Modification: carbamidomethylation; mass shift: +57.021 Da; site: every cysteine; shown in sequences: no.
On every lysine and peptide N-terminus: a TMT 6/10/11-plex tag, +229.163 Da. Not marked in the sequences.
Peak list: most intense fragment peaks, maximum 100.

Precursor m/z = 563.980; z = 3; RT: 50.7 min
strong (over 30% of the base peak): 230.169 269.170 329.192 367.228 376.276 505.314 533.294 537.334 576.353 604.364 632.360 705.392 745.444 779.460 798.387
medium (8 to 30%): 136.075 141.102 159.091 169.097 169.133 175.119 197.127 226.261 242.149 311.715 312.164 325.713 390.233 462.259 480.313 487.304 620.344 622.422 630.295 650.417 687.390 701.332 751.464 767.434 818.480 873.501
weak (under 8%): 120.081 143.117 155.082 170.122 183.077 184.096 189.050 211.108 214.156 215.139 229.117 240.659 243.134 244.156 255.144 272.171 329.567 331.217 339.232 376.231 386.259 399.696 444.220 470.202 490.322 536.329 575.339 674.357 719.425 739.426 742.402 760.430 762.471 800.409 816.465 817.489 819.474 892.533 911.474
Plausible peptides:
1. HLGLEIPAWDGPR, probability 99%
Modifications: only the fixed ones
Molecular formula: C75[13C]4H121N20[15N]O20
Intensity explained: 43%
Bond coverage: 12 of 12
Precursor neutral mass: 1688.918 Da
Residues the ladder does not order: none
What each peak is: 159.091 immonium W, 175.119 y1, 230.169 whole tag, 240.659 b2++, 255.144 y2-NH3, 269.170 b3++, 272.171 y2, 312.164 y3-NH3, 325.713 b4++, 329.192 y3, 339.232 a1, 367.228 b1, 390.233 b5++, 399.696 y7++, 444.220 y4, 470.202 internal PAWD, 480.313 b2, 537.334 b3, 622.422 a4, 630.295 y5, 650.417 b4, 701.332 y6, 751.464 a5, 779.460 b5, 798.387 y7, 892.533 b6, 911.474 y8

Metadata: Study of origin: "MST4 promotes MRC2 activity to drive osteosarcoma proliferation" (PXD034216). Source species: Homo sapiens. Experimental condition: strain: SaOS-2; material: osteosarcoma cells; tmt mix: MST4 overexpression and empty vector control, three replicates each. Digestion enzyme: trypsin. Instrument: Orbitrap Fusion, HCD.